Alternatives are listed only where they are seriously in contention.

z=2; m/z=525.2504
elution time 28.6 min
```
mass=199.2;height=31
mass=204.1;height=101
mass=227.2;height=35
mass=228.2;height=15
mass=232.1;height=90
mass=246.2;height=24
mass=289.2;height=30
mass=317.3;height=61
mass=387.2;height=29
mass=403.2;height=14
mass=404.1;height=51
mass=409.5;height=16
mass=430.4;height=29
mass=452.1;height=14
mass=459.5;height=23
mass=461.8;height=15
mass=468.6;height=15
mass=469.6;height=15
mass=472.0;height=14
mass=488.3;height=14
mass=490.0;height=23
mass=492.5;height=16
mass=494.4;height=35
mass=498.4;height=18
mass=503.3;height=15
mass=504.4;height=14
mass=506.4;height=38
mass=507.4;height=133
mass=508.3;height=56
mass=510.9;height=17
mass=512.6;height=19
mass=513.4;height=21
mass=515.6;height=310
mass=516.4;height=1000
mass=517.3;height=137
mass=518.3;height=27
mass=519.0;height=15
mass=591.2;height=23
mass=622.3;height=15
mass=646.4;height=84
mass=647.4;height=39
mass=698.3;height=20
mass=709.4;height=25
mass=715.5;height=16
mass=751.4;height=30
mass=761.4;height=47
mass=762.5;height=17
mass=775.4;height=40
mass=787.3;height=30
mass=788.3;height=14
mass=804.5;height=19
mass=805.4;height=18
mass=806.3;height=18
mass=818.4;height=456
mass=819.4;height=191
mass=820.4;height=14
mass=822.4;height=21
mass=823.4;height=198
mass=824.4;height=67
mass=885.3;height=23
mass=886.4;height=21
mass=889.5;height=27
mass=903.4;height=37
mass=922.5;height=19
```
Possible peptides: {"C[Carbamidomethyl]AGDESIAVK": "confident, 99%"}
Modified residues: carbamidomethylation on C1
Formula: C42H72N12O17S
Theoretical neutral mass: 1048.4859 Da
Cleavages seen: 8 of 9
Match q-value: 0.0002
Measured neutral mass: 1048.486 Da
Annotated peaks:
```
mass=199.2;height=31 [unassigned]
mass=204.1;height=101 [a(2)]
mass=227.2;height=35 [unassigned]
mass=228.2;height=15 [unassigned]
mass=232.1;height=90 [b(2)]
mass=246.2;height=24 [y(2)]
mass=289.2;height=30 [b(3)]
mass=317.3;height=61 [y(3)]
mass=387.2;height=29 [unassigned]
mass=403.2;height=14 [unassigned]
mass=404.1;height=51 [b(4)]
mass=409.5;height=16 [unassigned]
mass=430.4;height=29 [y(4)]
mass=452.1;height=14 [unassigned]
mass=459.5;height=23 [unassigned]
mass=461.8;height=15 [unassigned]
mass=468.6;height=15 [unassigned]
mass=469.6;height=15 [unassigned]
mass=472.0;height=14 [unassigned]
mass=488.3;height=14 [unassigned]
mass=490.0;height=23 [unassigned]
mass=492.5;height=16 [unassigned]
mass=494.4;height=35 [unassigned]
mass=498.4;height=18 [unassigned]
mass=503.3;height=15 [unassigned]
mass=504.4;height=14 [unassigned]
mass=506.4;height=38 [unassigned]
mass=507.4;height=133 [unassigned]
mass=508.3;height=56 [unassigned]
mass=510.9;height=17 [unassigned]
mass=512.6;height=19 [unassigned]
mass=513.4;height=21 [unassigned]
mass=515.6;height=310 [unassigned]
mass=516.4;height=1000 [prec-H2O^2+]
mass=517.3;height=137 [unassigned]
mass=518.3;height=27 [unassigned]
mass=519.0;height=15 [unassigned]
mass=591.2;height=23 [unassigned]
mass=622.3;height=15 [unassigned]
mass=646.4;height=84 [y(6)]
mass=647.4;height=39 [y(6) isotope]
mass=698.3;height=20 [unassigned]
mass=709.4;height=25 [unassigned]
mass=715.5;height=16 [unassigned]
mass=751.4;height=30 [unassigned]
mass=761.4;height=47 [y(7)]
mass=762.5;height=17 [y(7) isotope]
mass=775.4;height=40 [unassigned]
mass=787.3;height=30 [unassigned]
mass=788.3;height=14 [unassigned]
mass=804.5;height=19 [unassigned]
mass=805.4;height=18 [unassigned]
mass=806.3;height=18 [unassigned]
mass=818.4;height=456 [y(8)]
mass=819.4;height=191 [y(8) isotope]
mass=820.4;height=14 [unassigned]
mass=822.4;height=21 [unassigned]
mass=823.4;height=198 [unassigned]
mass=824.4;height=67 [unassigned]
mass=885.3;height=23 [b(9)-H2O]
mass=886.4;height=21 [unassigned]
mass=889.5;height=27 [y(9)]
mass=903.4;height=37 [b(9)]
mass=922.5;height=19 [unassigned]
```

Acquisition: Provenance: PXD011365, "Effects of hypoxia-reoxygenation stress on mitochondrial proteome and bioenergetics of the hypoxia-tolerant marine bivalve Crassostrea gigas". The sample comes from Magallana gigas. The enzyme used for digestion was trypsin. The technique used to fragment the peptides was CID. MS2 resolution: low (0.5 m/z tolerance).